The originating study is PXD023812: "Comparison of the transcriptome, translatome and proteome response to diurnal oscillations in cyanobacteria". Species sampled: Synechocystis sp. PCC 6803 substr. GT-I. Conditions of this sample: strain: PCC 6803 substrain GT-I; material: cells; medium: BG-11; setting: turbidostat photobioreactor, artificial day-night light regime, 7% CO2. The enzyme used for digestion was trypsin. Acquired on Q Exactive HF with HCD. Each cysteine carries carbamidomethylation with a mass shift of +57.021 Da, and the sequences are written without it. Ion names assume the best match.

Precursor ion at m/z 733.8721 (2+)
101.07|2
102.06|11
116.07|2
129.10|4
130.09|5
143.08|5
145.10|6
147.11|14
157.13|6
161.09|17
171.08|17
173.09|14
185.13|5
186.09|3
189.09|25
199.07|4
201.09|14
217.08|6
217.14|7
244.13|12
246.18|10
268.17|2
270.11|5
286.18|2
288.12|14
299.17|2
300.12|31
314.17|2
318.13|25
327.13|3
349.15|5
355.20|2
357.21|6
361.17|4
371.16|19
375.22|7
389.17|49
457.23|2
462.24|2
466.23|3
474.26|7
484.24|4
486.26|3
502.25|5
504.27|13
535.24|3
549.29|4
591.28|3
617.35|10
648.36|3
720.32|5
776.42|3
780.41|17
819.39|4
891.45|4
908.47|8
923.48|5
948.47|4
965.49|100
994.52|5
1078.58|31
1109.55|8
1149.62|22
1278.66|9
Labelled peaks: 101.07: imm(Q); 102.06: imm(E); 129.10: y1-H2O+; 130.09: y1-NH3+; 147.11: y1+; 157.13: internal AI-CO; 161.09: a2+; 171.08: b2-H2O+; 185.13: internal AI; 186.09: internal GQ; 189.09: b2+; 199.07: internal SE-H2O; 201.09: internal EA; 217.08: internal SE; 246.18: y2+; 270.11: internal SEA-H2O; 288.12: internal SEA; 299.17: internal IGQ; 300.12: b3-H2O+; 314.17: internal EAI; 318.13: b3+; 349.15: internal GQY; 357.21: y3-H2O+; 361.17: a4+; 371.16: b4-H2O+; 375.22: y3+; 389.17: b4+; 462.24: internal IGQY; 474.26: a5+; 484.24: b5-H2O+; 486.26: y4-H2O+; 502.25: b5+; 504.27: y4+; 535.24: internal YLEE; 617.35: y5+; 780.41: y6+; 891.45: y7-NH3+; 908.47: y7+; 948.47: y8-NH3+; 965.49: y8+; 1078.58: y9+; 1149.62: y10+; 1278.66: y11+
Suggested sequence: TSEAIGQYLEEVK
Reliability: confident, 99%
Calculated monoisotopic mass: 1465.7300 Da; Share of listed intensity explained: 85%; Backbone bonds with an ion: 11 of 12; Source protein: ATP-binding protein (rfbB, P74730); Residues: 233-245; Organism: Synechocystis sp.; Measured neutral mass: 1465.730 Da; Residues the ladder does not order: T1-S2
Looks chimeric with: TAALDAFQVSDTVK (2+), giving 173.09: b2+; 244.13: b3+; 549.29: y5+; 648.36: y6+; 776.42: y7+; 923.48: y8+; 994.52: y9+; 1109.55: y10+